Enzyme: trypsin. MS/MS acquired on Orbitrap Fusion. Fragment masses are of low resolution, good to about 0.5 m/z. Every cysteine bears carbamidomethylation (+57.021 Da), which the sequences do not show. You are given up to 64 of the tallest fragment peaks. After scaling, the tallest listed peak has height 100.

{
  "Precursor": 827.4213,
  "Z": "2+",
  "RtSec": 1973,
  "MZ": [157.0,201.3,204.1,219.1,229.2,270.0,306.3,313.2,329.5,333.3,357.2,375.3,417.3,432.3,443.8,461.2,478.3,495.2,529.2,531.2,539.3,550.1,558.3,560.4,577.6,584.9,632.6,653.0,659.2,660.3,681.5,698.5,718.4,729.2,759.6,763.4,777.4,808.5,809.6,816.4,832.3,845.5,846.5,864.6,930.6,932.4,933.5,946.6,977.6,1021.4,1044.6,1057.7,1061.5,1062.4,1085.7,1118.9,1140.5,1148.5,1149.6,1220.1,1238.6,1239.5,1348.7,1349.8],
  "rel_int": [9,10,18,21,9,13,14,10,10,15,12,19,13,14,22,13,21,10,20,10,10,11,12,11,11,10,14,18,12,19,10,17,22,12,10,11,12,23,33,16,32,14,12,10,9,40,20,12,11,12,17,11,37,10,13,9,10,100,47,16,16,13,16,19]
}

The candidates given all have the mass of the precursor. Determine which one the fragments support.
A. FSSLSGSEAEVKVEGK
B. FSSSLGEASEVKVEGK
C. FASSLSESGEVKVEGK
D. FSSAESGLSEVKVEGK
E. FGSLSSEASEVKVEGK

C

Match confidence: confident, 99%
Fragment annotation: 1148.5 is y(11) | 1149.6 is y(11)+i | 932.4 is y(9) | 1061.5 is y(10) | 718.4 is y(14)^2 | 478.3 is a(5) | 219.1 is b(2) | 933.5 is y(9)+i | 375.3 is b(4)-H2O | 204.1 is y(2) | 1348.7 is y(13) | 333.3 is y(3) | 306.3 is b(3) | 845.5 is y(8) | 432.3 is y(4) | 560.4 is y(5) | 1062.4 is y(10)+i | 531.2 is y(10)^2